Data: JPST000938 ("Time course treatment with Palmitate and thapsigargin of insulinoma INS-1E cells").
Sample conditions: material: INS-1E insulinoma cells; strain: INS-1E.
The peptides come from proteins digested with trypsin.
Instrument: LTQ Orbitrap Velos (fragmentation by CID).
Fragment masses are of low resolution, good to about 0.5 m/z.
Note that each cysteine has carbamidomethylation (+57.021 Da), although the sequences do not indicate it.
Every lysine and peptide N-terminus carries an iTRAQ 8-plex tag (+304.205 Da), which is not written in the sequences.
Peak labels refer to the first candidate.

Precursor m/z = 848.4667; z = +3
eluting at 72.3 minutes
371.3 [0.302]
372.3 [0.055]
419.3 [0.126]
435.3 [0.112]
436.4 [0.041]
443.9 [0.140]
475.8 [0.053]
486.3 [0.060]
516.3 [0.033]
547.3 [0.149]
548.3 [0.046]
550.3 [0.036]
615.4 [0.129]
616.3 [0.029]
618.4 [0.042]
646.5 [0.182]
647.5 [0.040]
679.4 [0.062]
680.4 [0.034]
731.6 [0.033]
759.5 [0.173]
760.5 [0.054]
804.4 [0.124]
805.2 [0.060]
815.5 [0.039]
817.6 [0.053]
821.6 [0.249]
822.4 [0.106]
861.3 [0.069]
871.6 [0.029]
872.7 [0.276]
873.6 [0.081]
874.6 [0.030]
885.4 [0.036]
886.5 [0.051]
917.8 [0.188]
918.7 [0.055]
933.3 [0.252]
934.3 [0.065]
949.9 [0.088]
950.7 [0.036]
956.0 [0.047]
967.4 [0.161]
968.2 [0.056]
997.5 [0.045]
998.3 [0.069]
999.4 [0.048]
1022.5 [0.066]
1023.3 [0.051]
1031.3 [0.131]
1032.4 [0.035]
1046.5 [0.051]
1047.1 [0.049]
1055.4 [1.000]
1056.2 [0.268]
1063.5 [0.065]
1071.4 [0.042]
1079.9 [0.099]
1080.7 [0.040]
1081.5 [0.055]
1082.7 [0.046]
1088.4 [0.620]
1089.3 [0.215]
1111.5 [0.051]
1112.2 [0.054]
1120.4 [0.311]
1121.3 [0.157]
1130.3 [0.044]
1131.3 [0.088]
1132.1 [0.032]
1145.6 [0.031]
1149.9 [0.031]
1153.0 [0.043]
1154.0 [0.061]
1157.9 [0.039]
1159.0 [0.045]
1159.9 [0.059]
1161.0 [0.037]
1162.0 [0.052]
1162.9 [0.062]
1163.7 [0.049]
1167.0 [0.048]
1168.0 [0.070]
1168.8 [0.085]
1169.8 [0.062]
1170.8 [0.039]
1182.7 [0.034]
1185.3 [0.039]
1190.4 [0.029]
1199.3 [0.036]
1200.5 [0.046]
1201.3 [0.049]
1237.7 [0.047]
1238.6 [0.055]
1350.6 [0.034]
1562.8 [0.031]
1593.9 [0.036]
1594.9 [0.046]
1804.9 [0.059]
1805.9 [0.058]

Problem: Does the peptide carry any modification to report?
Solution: Yes, the peptide carries oxidation on M18.

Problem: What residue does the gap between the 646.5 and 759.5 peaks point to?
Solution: Measured gap 113.0 versus residue mass 113.1: a match to leucine or isoleucine (L/I).

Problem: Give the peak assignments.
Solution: {"1055.4": "b16^2+", "371.3": "b4-H2O^2+", "872.7": "b5", "933.3": "b14^2+", "646.5": "b3", "759.5": "b4", "547.3": "b2", "419.3": "b1", "435.3": "y3", "949.9": "y16^2+", "873.6": "b5 M+1", "679.4": "y5", "760.5": "b4 M+1", "475.8": "y7^2+", "548.3": "b2 M+1", "618.4": "a3", "436.4": "y3 M+1", "647.5": "b3 M+1", "1185.3": "b18^2+", "1593.9": "b12", "550.3": "y4", "680.4": "y5 M+1"}

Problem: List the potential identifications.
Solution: NQVIIPLVLSPDRDEDLM(+15.99)R
Estimated confidence: 99%

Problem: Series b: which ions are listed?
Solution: b1, b2, b3, b4, b5, b12, b14, b16 and b18.

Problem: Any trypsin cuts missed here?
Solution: 1 found, after R13.

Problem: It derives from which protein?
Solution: Mediator of RNA polymerase II transcription subunit 8 (Med8, A0A8I6AU03, Rattus norvegicus), residues 73 to 91; number of other genes with the same peptide: 1.

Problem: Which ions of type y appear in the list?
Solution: y3, y4, y5, y7 and y16.